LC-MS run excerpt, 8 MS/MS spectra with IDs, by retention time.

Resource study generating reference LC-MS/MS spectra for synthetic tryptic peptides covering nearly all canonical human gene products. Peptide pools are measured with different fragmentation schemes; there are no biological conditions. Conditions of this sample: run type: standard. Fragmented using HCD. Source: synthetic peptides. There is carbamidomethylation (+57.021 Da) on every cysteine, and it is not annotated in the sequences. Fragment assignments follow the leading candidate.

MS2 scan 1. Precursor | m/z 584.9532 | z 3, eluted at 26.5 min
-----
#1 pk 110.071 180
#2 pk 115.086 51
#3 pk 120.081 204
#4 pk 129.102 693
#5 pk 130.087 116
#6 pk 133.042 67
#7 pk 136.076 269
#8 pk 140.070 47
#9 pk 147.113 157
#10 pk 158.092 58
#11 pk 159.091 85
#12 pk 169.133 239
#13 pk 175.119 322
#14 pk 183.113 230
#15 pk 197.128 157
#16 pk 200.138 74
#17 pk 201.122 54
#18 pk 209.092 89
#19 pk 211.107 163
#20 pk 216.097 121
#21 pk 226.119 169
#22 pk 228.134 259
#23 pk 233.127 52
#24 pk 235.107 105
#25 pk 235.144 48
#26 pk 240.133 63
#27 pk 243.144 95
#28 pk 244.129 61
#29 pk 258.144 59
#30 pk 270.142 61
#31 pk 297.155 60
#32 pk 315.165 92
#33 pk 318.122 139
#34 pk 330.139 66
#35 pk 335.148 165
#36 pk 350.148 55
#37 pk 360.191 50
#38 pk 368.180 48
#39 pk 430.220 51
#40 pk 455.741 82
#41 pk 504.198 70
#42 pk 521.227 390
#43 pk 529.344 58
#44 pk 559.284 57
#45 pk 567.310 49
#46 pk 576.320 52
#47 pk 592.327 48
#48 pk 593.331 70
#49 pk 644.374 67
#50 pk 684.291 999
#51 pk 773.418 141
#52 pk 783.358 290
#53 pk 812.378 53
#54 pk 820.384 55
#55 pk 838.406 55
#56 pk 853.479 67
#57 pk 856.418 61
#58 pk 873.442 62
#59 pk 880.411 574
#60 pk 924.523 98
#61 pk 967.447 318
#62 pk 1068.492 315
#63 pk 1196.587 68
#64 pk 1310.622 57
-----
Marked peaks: y1 +R = 175.119 | y2 +C = 335.148 | y3 +W = 521.227 | y4 +Y = 684.291 | y5 +V = 783.358 | y6 +P = 880.411 | y7 +S = 967.447 | y8 +T = 1068.492 | y9 +K = 1196.587 | y10 +N = 1310.622 | y13(2+) +NSQ = 820.384 | b2 +LN = 228.134 | b3 +S = 315.165 | b8 = 873.442 | y1-NH3 = 158.092 | y2-NH3 = 318.122 | y3-NH3 = 504.198 | b2-NH3 = 211.107 | b3-H2O = 297.155 | b8-NH3 = 856.418 | a2 = 200.138 | internal PV-CO = 169.133 | internal PV = 197.128 | internal SQ = 216.097 | internal NK = 243.144 | internal NSQ = 330.139 | internal YW = 350.148 | internal PVY = 360.191 | immonium C(cam) = 133.042 | immonium Y = 136.076 | immonium W = 159.091
Ranking:
1. LNSQNKTSPVYWCR | 99%
Precursor mass error: -2.0 ppm
Neutral mass: 1751.838 Da

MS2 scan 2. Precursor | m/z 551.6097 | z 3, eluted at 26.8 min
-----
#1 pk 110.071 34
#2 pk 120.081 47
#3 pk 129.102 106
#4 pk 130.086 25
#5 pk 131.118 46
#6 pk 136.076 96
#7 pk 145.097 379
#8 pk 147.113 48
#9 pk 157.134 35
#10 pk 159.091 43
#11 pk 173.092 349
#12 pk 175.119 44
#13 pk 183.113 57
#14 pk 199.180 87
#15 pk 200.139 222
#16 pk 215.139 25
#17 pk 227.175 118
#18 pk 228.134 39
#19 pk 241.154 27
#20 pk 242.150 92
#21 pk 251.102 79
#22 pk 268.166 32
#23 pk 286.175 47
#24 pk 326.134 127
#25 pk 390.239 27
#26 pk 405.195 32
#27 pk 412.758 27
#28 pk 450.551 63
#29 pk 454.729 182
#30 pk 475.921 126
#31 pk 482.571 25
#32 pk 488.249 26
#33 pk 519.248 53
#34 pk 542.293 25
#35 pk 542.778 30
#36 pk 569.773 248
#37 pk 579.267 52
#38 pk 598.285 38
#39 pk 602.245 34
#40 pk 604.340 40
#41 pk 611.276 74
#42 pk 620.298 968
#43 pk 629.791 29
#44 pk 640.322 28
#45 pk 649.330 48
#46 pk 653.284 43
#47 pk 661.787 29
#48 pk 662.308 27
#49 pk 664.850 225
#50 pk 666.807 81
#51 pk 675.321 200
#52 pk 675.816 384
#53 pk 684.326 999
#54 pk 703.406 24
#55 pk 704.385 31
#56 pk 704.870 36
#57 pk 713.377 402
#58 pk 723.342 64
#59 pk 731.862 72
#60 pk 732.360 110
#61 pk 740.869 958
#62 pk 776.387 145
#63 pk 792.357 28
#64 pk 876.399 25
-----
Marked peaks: y1 +R = 175.119 | y5 = 653.284 | y6(2+) +R = 405.195 | y7(2+) +V = 454.729 | y8(2+) +E = 519.248 | y9(2+) +T = 569.773 | y10(2+) +T = 620.298 | y11(2+) +Q = 684.326 | y12(2+) +L = 740.869 | y13(2+) +A = 776.387 | b2 +TA = 173.092 | b3 +L = 286.175 | y6-NH3 = 792.357 | y11-H2O(2+) = 675.321 | y11-NH3(2+) = 675.816 | y12-H2O(2+) = 731.862 | y12-NH3(2+) = 732.360 | b3-H2O = 268.166 | a2 = 145.097 | internal LQ = 242.150 | immonium F = 120.081
Ranking:
1. TALQTTEVRNCFGR | 99%
Precursor mass error: -1.7 ppm
Neutral mass: 1651.807 Da

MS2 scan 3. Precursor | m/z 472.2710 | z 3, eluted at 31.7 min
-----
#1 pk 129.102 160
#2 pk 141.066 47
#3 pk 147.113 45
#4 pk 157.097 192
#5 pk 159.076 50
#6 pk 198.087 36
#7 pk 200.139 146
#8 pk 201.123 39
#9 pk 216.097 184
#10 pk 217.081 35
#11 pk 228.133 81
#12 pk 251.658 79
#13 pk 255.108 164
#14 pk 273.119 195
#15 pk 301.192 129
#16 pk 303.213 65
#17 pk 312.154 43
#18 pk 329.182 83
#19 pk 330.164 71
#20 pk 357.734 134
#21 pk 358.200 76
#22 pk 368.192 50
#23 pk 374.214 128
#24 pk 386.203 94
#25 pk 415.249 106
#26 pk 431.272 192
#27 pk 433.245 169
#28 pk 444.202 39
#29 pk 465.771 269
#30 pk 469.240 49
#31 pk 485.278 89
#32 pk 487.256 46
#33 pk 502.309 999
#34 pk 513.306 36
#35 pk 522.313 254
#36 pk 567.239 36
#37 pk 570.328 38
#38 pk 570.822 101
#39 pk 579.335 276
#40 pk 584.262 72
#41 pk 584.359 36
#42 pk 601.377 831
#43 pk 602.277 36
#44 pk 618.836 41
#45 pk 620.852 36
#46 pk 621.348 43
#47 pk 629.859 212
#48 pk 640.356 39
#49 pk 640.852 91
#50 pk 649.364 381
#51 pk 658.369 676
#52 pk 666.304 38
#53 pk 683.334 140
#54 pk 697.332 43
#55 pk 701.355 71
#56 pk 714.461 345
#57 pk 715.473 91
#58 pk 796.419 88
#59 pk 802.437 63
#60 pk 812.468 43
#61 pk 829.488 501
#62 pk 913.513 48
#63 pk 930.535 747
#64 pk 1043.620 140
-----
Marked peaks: y1 +K = 147.113 | y2 +R = 303.213 | y3 +Q = 431.272 | y4 +A = 502.309 | y4(2+) = 251.658 | y5 +V = 601.377 | y5(2+) = 301.192 | y6 +I = 714.461 | y6(2+) = 357.734 | y7 +D = 829.488 | y7(2+) = 415.249 | y8 +T = 930.535 | y8(2+) = 465.771 | y9 +L = 1043.620 | y9(2+) = 522.313 | y10(2+) +N = 579.335 | y11(2+) +T = 629.859 | y12(2+) +G = 658.369 | b2 +VG = 157.097 | y7-NH3 = 812.468 | y9-H2O(2+) = 513.306 | y10-H2O(2+) = 570.328 | y10-NH3(2+) = 570.822 | y11-H2O(2+) = 620.852 | y11-NH3(2+) = 621.348 | y12-H2O(2+) = 649.364 | b7-H2O = 683.334 | b8-H2O = 796.419 | a2 = 129.102 | internal GT-H2O = 141.066 | internal GT = 159.076 | internal TN-H2O = 198.087 | internal NL-CO = 200.139 | internal TN = 216.097 | internal TD = 217.081 | internal NL = 228.133 | internal GTN-H2O = 255.108 | internal GTN = 273.119 | internal LTD-H2O = 312.154 | internal TNL = 329.182 | internal LTD = 330.164 | internal GTNL = 386.203
Ranking:
1. VGTNLTDIVAQRK | 99%
Precursor mass error: -2.0 ppm
Neutral mass: 1413.791 Da

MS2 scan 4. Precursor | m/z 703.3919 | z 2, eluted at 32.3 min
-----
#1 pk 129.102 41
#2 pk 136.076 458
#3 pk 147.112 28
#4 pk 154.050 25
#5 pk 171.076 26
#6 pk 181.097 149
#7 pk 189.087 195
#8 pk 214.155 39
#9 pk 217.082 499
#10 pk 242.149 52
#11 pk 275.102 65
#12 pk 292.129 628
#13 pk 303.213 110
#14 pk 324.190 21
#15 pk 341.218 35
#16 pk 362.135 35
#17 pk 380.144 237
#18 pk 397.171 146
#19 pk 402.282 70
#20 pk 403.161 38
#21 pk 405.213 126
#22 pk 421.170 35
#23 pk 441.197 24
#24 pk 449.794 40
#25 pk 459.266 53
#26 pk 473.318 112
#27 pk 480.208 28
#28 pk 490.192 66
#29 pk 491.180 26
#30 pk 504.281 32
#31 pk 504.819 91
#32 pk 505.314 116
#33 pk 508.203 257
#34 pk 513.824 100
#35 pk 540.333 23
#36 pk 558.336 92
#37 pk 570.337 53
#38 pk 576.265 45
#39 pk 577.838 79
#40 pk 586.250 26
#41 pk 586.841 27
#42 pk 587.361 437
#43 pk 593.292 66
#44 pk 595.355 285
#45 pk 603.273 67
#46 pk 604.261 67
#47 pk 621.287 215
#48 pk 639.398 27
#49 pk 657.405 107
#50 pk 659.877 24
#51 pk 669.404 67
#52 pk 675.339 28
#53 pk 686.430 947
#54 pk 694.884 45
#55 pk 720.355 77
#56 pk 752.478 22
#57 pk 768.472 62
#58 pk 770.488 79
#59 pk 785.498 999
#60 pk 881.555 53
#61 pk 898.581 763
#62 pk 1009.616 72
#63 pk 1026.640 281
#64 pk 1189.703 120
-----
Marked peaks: y1 +K = 147.112 | y2 +R = 303.213 | y3 +V = 402.282 | y4 +A = 473.318 | y5 +N = 587.361 | y6 +V = 686.430 | y7 +V = 785.498 | y8 +L = 898.581 | y8(2+) = 449.794 | y9 +Q = 1026.640 | y9(2+) = 513.824 | y10 +Y = 1189.703 | y10(2+) = 595.355 | y11(2+) +E = 659.877 | b2 +SE = 217.082 | b3 +Y = 380.144 | b4 +Q = 508.203 | b5 +L = 621.287 | b6 +V = 720.355 | y1-H2O = 129.102 | y5-NH3 = 570.337 | y6-NH3 = 669.404 | y7-NH3 = 768.472 | y8-NH3 = 881.555 | y9-NH3 = 1009.616 | y9-NH3(2+) = 505.314 | y10-NH3(2+) = 586.841 | b3-H2O = 362.135 | b4-H2O = 490.192 | b4-NH3 = 491.180 | b5-H2O = 603.273 | b5-NH3 = 604.261 | a2 = 189.087 | a4 = 480.208 | a5 = 593.292 | precursor-NH3(2+) = 694.884 | internal QL-CO = 214.155 | internal QL = 242.149 | internal YQ = 292.129 | internal QLV = 341.218 | internal EYQ-H2O = 403.161 | internal YQL = 405.213 | internal EYQ = 421.170 | internal YQLV = 504.281 | immonium Y = 136.076
Ranking:
1. SEYQLVVNAVRK | 99%
Precursor mass error: -2.3 ppm
Neutral mass: 1404.769 Da

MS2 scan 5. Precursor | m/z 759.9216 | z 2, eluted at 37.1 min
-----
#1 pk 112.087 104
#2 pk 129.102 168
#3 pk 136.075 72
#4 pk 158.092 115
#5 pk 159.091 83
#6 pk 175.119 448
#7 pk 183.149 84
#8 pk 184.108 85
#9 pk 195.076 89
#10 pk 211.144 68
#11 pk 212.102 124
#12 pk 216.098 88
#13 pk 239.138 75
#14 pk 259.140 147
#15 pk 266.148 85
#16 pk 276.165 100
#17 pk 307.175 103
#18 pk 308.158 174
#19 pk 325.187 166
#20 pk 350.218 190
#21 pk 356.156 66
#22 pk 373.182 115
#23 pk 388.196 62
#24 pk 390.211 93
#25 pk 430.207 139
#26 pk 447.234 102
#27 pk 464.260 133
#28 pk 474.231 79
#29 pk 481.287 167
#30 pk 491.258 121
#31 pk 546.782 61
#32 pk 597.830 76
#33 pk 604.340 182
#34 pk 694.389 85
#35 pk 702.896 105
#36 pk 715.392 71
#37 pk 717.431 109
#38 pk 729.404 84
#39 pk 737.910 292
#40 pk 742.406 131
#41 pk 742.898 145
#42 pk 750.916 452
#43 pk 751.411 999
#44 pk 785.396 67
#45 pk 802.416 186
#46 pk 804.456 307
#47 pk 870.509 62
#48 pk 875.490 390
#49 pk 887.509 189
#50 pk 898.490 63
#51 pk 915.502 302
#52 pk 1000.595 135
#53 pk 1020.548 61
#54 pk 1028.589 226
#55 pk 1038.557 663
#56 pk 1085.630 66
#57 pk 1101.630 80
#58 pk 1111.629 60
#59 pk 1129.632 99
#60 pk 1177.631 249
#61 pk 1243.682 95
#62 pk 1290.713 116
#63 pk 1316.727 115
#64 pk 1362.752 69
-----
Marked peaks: y1 +R = 175.119 | y2 +T = 276.165 | y3 +N = 390.211 | y4 +T = 491.258 | y5 +L = 604.340 | y6 +I = 717.431 | y7 +S = 804.456 | y8 +A = 875.490 | y9 +Y = 1038.557 | y10(2+) +R = 597.830 | y12(2+) +PL = 702.896 | b2 +NP = 212.102 | b3 +L = 325.187 | b4 +R = 481.287 | b6 +YA = 715.392 | b7 +S = 802.416 | b8 +I = 915.502 | b9 +L = 1028.589 | b10 +T = 1129.632 | b11 +N = 1243.682 | y1-NH3 = 158.092 | y2-NH3 = 259.140 | y3-NH3 = 373.182 | y4-NH3 = 474.231 | y6-H2O(2+) = 350.218 | y9-H2O = 1020.548 | y10-NH3 = 1177.631 | y11-NH3 = 1290.713 | y12-NH3(2+) = 694.389 | b2-NH3 = 195.076 | b3-H2O = 307.175 | b3-NH3 = 308.158 | b4-NH3 = 464.260 | b7-NH3 = 785.396 | b8-NH3 = 898.490 | b10-H2O = 1111.629 | a2 = 184.108 | a8 = 887.509 | a9 = 1000.595 | precursor-H2O(2+) = 750.916 | precursor-NH3(2+) = 751.411 | internal PL-CO = 183.149 | internal PL = 211.144 | internal TN = 216.098 | immonium R-NH3 = 112.087 | immonium Y = 136.075
Ranking:
1. NPLRYASILTNTR | 99%
Precursor mass error: -1.8 ppm
Neutral mass: 1517.829 Da

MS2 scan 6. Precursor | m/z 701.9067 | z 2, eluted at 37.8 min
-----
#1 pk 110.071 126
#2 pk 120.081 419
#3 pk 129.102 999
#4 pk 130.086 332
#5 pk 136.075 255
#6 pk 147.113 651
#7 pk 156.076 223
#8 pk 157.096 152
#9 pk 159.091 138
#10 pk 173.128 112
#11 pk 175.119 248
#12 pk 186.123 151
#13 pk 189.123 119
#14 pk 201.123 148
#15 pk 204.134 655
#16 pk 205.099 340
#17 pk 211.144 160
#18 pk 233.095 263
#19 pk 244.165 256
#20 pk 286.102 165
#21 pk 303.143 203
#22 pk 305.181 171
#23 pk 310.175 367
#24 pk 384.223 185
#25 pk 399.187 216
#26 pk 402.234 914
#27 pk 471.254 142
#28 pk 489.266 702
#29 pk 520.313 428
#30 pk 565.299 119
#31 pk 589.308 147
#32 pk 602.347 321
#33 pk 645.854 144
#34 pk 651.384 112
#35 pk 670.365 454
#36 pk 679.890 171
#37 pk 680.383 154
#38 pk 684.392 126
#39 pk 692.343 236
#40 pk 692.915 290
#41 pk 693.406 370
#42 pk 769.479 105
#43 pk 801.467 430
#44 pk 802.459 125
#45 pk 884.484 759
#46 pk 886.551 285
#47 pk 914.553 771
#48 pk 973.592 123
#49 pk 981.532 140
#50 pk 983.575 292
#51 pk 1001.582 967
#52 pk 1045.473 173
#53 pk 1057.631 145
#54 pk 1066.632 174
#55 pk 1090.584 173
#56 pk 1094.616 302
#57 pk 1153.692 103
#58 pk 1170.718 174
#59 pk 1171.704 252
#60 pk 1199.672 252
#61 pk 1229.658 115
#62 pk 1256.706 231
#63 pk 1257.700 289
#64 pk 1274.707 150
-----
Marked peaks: y1 +K = 147.113 | y2 +G = 204.134 | y3 +T = 305.181 | y4 +P = 402.234 | y5 +S = 489.266 | y6 +I = 602.347 | y10 = 1057.631 | y11 +L = 1170.718 | y12(2+) +M = 651.384 | b2 +TM = 233.095 | b5 +LSR = 589.308 | b7 +LV = 801.467 | b8 +I = 914.553 | b9 +S = 1001.582 | b11 +PT = 1199.672 | b12 +G = 1256.706 | y1-H2O = 129.102 | y1-NH3 = 130.086 | y2-H2O = 186.123 | y4-H2O = 384.223 | y5-H2O = 471.254 | y10-H2O(2+) = 520.313 | y11-NH3 = 1153.692 | b6-H2O = 684.392 | b9-H2O = 983.575 | a2 = 205.099 | a8 = 886.551 | a9 = 973.592 | internal LS-CO = 173.128 | internal LS = 201.123 | b12 isotope = 1257.700
Ranking:
1. TMLSRLVISPTGK | 99%
Precursor mass error: -1.8 ppm
Neutral mass: 1401.799 Da

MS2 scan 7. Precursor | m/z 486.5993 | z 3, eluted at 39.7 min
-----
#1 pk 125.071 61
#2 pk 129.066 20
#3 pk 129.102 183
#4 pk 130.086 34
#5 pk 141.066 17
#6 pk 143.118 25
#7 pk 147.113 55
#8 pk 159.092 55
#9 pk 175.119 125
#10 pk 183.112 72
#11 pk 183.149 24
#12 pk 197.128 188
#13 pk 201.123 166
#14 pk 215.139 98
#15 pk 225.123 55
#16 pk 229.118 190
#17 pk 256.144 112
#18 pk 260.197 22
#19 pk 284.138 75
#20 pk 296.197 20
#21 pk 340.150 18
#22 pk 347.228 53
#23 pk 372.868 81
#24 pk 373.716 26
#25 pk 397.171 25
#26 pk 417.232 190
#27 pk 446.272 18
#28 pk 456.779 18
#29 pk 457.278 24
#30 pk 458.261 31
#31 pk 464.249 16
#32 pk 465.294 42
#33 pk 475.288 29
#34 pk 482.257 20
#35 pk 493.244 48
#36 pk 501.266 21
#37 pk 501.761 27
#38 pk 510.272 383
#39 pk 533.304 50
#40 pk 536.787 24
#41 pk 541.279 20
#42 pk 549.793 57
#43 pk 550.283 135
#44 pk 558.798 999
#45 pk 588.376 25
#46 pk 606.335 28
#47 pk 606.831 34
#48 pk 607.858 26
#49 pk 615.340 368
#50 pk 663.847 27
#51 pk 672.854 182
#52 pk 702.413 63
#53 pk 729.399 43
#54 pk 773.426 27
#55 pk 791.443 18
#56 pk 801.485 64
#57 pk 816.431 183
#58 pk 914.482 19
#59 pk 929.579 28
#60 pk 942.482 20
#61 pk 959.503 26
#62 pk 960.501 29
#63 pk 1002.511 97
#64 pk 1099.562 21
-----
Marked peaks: y1 +R = 175.119 | y4 +GLT = 446.272 | y5 +S = 533.304 | y7(2+) +GR = 373.716 | y8(2+) +S = 417.232 | y9(2+) +W = 510.272 | y10(2+) +P = 558.798 | y10(3+) = 372.868 | y11(2+) +L = 615.340 | y12(2+) +D = 672.854 | b2 +LD = 229.118 | y7-NH3 = 729.399 | y8-NH3 = 816.431 | y9-NH3 = 1002.511 | y9-H2O(2+) = 501.266 | y9-NH3(2+) = 501.761 | y10-NH3 = 1099.562 | y10-H2O(2+) = 549.793 | y10-NH3(2+) = 550.283 | y11-H2O(2+) = 606.335 | y11-NH3(2+) = 606.831 | y12-H2O(2+) = 663.847 | a2 = 201.123 | internal LT-H2O = 197.128 | internal LT = 215.139 | internal PW-CO = 256.144 | internal PW = 284.138 | immonium W = 159.092
Ranking:
1. LDLPWSGRSGLTR | 99%
Precursor mass error: -1.8 ppm
Neutral mass: 1456.776 Da

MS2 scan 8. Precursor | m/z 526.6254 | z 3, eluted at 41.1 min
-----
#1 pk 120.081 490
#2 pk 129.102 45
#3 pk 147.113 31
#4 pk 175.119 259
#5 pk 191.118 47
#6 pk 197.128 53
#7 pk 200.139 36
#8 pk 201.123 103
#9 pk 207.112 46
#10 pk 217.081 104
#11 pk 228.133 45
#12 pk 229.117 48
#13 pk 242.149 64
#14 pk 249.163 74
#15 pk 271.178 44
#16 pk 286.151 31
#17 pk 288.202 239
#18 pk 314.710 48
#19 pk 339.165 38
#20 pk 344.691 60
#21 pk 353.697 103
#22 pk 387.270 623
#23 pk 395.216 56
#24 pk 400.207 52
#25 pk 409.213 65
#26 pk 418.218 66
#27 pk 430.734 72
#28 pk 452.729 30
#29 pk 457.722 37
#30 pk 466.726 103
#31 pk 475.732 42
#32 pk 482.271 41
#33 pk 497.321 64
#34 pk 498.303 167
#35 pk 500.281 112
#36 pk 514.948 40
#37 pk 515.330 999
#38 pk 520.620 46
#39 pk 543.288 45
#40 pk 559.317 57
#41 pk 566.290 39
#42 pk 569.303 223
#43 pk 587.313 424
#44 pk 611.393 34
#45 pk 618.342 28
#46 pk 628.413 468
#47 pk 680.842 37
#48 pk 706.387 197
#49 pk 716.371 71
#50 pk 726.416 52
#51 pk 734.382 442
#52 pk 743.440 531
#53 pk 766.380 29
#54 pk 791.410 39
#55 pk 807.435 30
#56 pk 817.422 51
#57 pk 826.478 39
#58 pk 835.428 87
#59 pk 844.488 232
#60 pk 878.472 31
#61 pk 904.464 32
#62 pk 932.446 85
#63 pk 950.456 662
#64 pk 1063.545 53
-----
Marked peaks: y1 +R = 175.119 | y2 +I = 288.202 | y3 +V = 387.270 | y4 +Q = 515.330 | y5 +L = 628.413 | y5(2+) = 314.710 | y6 +D = 743.440 | y7 +T = 844.488 | b2 +ER = 286.151 | b4 +LT = 500.281 | b5 +S = 587.313 | b6 +F = 734.382 | b7 +T = 835.428 | b7(2+) = 418.218 | b8 +D = 950.456 | b8(2+) = 475.732 | b9 +L = 1063.545 | y2-NH3 = 271.178 | y4-H2O = 497.321 | y4-NH3 = 498.303 | y6-NH3 = 726.416 | y7-H2O = 826.478 | b3-H2O(2+) = 191.118 | b4-H2O = 482.271 | b5-H2O = 569.303 | b6-H2O = 716.371 | b7-H2O = 817.422 | b7-H2O(2+) = 409.213 | b8-H2O = 932.446 | b8-H2O(2+) = 466.726 | a5 = 559.317 | a6 = 706.387 | a7 = 807.435 | precursor-H2O(3+) = 520.620 | internal QV-CO = 200.139 | internal DL-CO = 201.123 | internal TD = 217.081 | internal QV = 228.133 | internal DL = 229.117 | internal LQ = 242.149 | immonium F = 120.081
Ranking:
1. ERLTSFTDLQVIR | 99%
Precursor mass error: -1.9 ppm
Neutral mass: 1576.854 Da